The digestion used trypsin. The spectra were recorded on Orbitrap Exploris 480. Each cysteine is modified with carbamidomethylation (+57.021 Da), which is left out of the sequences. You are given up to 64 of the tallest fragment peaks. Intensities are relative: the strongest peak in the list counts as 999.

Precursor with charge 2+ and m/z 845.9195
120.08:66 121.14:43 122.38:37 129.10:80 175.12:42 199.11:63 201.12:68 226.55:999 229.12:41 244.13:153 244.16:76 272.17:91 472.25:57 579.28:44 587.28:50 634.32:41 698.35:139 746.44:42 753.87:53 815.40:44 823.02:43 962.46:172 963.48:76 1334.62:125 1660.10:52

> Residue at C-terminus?
Arginine, R.

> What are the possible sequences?
SGVLGSEVFDIDAEPR, 0.99

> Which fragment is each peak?
y1 +R at 175.12, y2 +P at 272.17, y4 +AE at 472.25, y5 +D at 587.28, y7 +DI at 815.40, y8 +F at 962.46, y12 at 1334.62, b3 +SGV at 244.13, imm(F) at 120.08

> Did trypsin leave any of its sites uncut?
None were missed.

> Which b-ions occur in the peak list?
b3.

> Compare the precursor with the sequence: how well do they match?
Theoretical m/z 845.9178; mass error +2.0 ppm.

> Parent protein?
Protein kinase domain-containing protein (FOMPIDRAFT_1049984, S8E4W1, Fomitopsis schrenkii), residues 229 to 244.